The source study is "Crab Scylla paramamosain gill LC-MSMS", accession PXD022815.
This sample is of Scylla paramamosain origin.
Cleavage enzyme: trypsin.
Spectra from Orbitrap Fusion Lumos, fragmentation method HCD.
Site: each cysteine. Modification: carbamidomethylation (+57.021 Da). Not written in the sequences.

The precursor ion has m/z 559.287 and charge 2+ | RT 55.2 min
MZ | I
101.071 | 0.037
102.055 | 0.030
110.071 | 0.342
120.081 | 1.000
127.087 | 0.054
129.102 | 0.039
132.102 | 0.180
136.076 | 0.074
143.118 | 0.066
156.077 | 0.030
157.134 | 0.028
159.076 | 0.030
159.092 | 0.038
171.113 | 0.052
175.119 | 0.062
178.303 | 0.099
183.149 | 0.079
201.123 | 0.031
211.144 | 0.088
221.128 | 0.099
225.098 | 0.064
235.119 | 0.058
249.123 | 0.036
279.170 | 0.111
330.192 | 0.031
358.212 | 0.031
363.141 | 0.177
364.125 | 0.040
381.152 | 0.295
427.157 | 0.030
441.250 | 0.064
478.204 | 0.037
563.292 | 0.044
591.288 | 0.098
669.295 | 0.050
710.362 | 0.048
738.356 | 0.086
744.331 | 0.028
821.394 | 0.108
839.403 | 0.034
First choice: NEHPLFTFL (confidence 0.99)
PTMs: none | Formula: C54H76N12O14 | Monoisotopic mass: 1116.5604 Da | Share of listed intensity explained: 77% | Backbone bonds with an ion: 6 of 8 | Protein's organism: Scylla paramamosain | Observed mass: 1116.559 Da
Assignments:
- E immonium, 102.055
- H immonium, 110.071
- F immonium, 120.081
- y1+, 132.102
- int PL-CO, 183.149
- int PL, 211.144
- int FT-CO, 221.128
- int HP, 235.119
- int FT, 249.123
- y2+, 279.170
- int PLF, 358.212
- b3-H2O+, 363.141
- b3-NH3+, 364.125
- b3+, 381.152
- b4+, 478.204
- a5+, 563.292
- b5+, 591.288
- a6+, 710.362
- b6+, 738.356
- b7-H2O+, 821.394
- b7+, 839.403